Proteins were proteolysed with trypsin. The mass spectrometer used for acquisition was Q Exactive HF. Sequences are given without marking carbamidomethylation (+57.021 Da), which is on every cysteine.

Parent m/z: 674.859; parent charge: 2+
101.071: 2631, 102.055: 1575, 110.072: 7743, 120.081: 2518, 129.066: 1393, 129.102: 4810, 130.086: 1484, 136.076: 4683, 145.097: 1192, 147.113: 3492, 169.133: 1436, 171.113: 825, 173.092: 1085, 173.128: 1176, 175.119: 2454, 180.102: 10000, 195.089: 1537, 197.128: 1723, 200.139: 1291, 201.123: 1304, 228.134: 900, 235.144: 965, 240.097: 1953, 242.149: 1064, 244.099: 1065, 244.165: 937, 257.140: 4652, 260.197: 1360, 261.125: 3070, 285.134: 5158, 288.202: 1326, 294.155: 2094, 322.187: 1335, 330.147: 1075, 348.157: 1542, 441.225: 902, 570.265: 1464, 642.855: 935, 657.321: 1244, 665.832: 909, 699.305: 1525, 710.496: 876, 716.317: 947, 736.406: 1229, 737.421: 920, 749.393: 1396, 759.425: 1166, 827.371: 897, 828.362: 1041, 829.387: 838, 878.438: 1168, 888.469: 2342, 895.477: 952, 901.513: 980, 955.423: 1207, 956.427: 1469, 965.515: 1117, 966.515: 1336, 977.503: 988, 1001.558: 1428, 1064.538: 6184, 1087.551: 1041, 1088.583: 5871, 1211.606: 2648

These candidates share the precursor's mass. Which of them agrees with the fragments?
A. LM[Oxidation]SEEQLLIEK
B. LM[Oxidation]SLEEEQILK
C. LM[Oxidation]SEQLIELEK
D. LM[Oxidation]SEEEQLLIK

B, peptide LM[Oxidation]SLEEEQILK. Matching the b and y ions to the spectrum gives 5 for A, 8 for B, 5 for C and 6 for D.

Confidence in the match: 90%
Annotated peaks: [(1088.583, "y9"), (129.102, "y1-H2O"), (147.113, "y1"), (261.125, "b2"), (101.071, "immonium Q"), (888.469, "y7"), (197.128, "b2-CH4SO"), (102.055, "immonium E"), (348.157, "b3"), (130.086, "y1-NH3"), (1001.558, "y8"), (260.197, "y2"), (759.425, "y6"), (330.147, "b3-H2O"), (642.855, "precursor-CH4SO^2")]
Apparently also in the isolation window: GHVFEEQQVAGTPM[Oxidation]FVVK, 3+, precursor 673.67. Ions: b2 195.089, b3 294.155, b4 441.225, b5 570.265, b6 699.305, y6 736.406, b7 827.371, b8 955.423, y9 965.515